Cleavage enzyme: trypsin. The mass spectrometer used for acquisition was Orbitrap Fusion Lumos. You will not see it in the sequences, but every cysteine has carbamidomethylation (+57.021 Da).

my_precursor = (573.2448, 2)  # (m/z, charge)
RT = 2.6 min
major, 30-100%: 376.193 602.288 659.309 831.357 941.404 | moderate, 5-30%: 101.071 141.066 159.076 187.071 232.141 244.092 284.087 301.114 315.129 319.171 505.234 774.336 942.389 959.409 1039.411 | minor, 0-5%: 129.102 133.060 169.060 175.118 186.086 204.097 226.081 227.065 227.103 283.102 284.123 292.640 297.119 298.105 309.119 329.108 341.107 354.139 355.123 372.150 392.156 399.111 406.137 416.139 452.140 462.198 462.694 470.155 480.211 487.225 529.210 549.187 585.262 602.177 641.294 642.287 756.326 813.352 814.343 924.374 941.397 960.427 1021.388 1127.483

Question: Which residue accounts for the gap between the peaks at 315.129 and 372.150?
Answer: The two peaks differ by 57.021; this matches glycine (G), residue mass 57.021.

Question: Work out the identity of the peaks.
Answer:
y1+ +R	175.118
y2+ +G	232.141
y3+ +S	319.171
y4+ +G	376.193
y5+ +E	505.234
y6+ +P	602.288
y7+ +G	659.309
y8+ +D	774.336
y9+ +G	831.357
y10+ +Q	959.409
y10++	480.211
b2+ +AD	187.071
b3+ +Q	315.129
b4+ +G	372.150
y5-H2O+	487.225
y6-NH3+	585.262
y6-H2O++	292.640
y7-H2O+	641.294
y7-NH3+	642.287
y8-H2O+	756.326
y9-H2O+	813.352
y10-H2O+	941.404
y10-NH3+	942.389
y11-NH3++	529.210
b2-H2O+	169.060
b3-H2O+	297.119
b3-NH3+	298.105
b4-H2O+	354.139
b4-NH3+	355.123
b5-NH3+	470.155
a2+	159.076
int(QG)	186.086
int(PE)	227.103
int(DQ)	244.092
int(GPE)	284.123
int(DQG)	301.114
int(DQGD)	416.139
imm(Q)	101.071

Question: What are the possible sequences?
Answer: ADQGDGPEGSGR
Estimated probability: 99%